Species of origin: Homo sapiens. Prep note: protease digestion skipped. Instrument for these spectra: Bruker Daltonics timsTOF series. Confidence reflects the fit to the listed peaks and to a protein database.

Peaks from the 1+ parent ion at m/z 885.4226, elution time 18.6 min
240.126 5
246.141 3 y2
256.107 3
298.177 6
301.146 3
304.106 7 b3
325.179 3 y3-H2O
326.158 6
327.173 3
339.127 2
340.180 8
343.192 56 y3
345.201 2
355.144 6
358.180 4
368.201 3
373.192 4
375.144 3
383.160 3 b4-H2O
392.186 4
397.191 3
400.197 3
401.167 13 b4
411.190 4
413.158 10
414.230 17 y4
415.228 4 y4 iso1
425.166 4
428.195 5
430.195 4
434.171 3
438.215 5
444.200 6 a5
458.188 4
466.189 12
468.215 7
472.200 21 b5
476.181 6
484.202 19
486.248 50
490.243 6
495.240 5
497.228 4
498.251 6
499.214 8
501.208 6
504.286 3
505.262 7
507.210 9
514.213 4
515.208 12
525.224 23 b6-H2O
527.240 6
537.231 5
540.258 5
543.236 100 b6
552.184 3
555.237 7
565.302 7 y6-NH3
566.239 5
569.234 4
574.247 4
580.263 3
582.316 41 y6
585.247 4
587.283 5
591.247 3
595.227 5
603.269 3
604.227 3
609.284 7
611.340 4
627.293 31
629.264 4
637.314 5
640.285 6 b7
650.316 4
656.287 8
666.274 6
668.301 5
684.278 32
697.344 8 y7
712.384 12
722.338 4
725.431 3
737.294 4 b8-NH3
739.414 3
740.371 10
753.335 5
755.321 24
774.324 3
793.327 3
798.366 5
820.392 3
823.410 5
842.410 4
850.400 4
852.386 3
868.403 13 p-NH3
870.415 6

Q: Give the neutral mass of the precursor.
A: 884.415 Da, calculated as (m/z − 1.00728) × 1.

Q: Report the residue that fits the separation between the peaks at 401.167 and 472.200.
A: With a residue mass of 71.037, alanine (A) matches the gap of 71.033.

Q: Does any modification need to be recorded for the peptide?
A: None to report.

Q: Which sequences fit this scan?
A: STDPAAPNL, 99%